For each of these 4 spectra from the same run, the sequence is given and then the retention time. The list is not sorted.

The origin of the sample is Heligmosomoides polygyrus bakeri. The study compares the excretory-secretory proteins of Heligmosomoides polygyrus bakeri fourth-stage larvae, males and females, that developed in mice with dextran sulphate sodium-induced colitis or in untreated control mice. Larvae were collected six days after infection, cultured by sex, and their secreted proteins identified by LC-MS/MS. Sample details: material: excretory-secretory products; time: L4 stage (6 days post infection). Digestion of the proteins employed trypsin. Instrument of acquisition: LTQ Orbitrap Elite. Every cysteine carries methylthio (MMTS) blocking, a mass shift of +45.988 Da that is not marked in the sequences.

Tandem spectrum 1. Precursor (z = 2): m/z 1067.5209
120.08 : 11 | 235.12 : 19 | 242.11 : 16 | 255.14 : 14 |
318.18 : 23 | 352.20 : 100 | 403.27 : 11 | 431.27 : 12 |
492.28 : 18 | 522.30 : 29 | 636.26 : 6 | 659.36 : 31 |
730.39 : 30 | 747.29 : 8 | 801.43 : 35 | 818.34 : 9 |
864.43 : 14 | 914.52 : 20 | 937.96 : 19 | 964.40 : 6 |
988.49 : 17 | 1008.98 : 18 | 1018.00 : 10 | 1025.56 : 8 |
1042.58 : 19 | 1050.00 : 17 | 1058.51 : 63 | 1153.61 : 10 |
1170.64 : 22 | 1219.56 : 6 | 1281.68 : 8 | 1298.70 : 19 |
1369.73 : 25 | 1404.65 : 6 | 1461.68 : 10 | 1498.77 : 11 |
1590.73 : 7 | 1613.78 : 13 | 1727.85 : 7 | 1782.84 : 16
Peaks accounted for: 255.14 -> y2 +HV | 352.20 -> y3 +P | 522.30 -> y5 +GL | 659.36 -> y6 +H | 801.43 -> y8 +AA | 914.52 -> y9 +L | 1042.58 -> y10 +Q | 1170.64 -> y11 +Q | 1298.70 -> y12 +Q | 1369.73 -> y13 +A | 1498.77 -> y14 +E | 1727.85 -> y16 +ND | 864.43 -> y16++ | 937.96 -> y17++ +F | 988.49 -> y18++ +T | 636.26 -> b6 | 964.40 -> b9 +EAQ | 1782.84 -> b17 | 1008.98 -> b19++ +PH | 1025.56 -> y10-NH3 | 1153.61 -> y11-NH3 | 1281.68 -> y12-NH3 | 242.11 -> b3-H2O | 747.29 -> b7-H2O | 818.34 -> b8-H2O | 1058.51 -> p-H2O++ | 235.12 -> int PH | 120.08 -> Imm-F
Peptide call: GTTFNDEAQQQLAAHGLPHV
Confidence: high, 99%
tR = 142.2 min

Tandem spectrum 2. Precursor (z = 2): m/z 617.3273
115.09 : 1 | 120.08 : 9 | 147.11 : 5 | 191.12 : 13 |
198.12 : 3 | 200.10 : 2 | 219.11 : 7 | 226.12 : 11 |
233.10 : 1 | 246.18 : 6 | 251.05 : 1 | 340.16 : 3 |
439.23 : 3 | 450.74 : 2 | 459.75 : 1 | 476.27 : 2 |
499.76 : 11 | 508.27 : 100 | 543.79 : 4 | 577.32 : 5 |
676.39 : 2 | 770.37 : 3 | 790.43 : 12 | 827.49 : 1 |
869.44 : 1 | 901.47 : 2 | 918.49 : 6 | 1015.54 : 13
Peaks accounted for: 147.11 -> y1 +K | 246.18 -> y2 +V | 476.27 -> y4 +TE | 577.32 -> y5 +T | 676.39 -> y6 +V | 790.43 -> y7 +N | 918.49 -> y8 +Q | 459.75 -> y8++ | 1015.54 -> y9 +P | 508.27 -> y9++ | 543.79 -> y10++ +A | 219.11 -> b2 +FA | 901.47 -> y8-NH3 | 450.74 -> y8-H2O++ | 499.76 -> y9-NH3++ | 191.12 -> a2 | 198.12 -> int PQ-CO | 226.12 -> int PQ | 340.16 -> int PQN | 439.23 -> int PQNV | 120.08 -> Imm-F
Peptide call: FAPQNVTTEVK
Confidence: high, 99%
tR = 59.9 min

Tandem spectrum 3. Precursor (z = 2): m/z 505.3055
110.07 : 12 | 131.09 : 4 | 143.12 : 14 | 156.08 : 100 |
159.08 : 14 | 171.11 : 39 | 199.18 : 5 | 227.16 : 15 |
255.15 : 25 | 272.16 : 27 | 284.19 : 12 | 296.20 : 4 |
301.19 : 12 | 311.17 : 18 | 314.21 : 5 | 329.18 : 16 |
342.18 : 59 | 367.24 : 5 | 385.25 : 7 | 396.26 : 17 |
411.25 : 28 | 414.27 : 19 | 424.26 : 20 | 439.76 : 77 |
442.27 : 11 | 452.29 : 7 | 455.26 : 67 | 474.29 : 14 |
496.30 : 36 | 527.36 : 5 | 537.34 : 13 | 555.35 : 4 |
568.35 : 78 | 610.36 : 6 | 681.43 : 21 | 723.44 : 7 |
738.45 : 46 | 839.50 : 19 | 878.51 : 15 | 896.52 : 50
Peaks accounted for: 156.08 -> y1 +H | 255.15 -> y2 +V | 342.18 -> y3 +S | 455.26 -> y4 +L | 568.35 -> y5 +L | 681.43 -> y6 +L | 738.45 -> y7 +G | 839.50 -> y8 +T | 896.52 -> y9 +G | 171.11 -> b2 +LG | 272.16 -> b3 +T | 329.18 -> b4 +G | 442.27 -> b5 +L | 555.35 -> b6 +L | 411.25 -> y8-H2O++ | 878.51 -> y9-H2O | 439.76 -> y9-H2O++ | 311.17 -> b4-H2O | 424.26 -> b5-H2O | 537.34 -> b6-H2O | 143.12 -> a2 | 301.19 -> a4 | 414.27 -> a5 | 527.36 -> a6 | 496.30 -> p-H2O++ | 159.08 -> int GT | 296.20 -> int LLS-H2O | 314.21 -> int LLS | 110.07 -> Imm-H
Peptide call: LGTGLLLSVH
Confidence: high, 99%
tR = 99.0 min

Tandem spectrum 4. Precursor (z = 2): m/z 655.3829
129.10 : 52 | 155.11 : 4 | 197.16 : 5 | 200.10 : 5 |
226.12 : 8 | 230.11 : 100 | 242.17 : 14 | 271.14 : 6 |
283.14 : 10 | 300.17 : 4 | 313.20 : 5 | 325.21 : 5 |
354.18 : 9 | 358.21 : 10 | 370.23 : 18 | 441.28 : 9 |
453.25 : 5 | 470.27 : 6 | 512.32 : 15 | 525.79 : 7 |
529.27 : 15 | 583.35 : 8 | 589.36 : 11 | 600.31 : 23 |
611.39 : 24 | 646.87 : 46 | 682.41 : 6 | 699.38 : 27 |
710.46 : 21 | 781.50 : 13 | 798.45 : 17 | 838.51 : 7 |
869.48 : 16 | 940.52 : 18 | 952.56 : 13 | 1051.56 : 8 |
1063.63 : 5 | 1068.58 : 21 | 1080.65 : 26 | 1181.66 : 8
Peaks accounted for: 230.11 -> y2 +PN | 358.21 -> y3 +K | 529.27 -> y5 +GN | 600.31 -> y6 +A | 699.38 -> y7 +V | 798.45 -> y8 +V | 869.48 -> y9 +A | 940.52 -> y10 +A | 1068.58 -> y11 +Q | 1181.66 -> y12 +I | 441.28 -> b4 | 512.32 -> b5 +A | 611.39 -> b6 +V | 710.46 -> b7 +V | 781.50 -> b8 +A | 838.51 -> b9 +G | 952.56 -> b10 +N | 1080.65 -> b11 +K | 589.36 -> b12++ +P | 1051.56 -> y11-NH3 | 1063.63 -> b11-NH3 | 646.87 -> p-NH3++ | 200.10 -> int QA | 271.14 -> int QAA | 300.17 -> int GNK
Peptide call: KIQAAVVAGNKPN
Confidence: high, 99%
tR = 35.4 min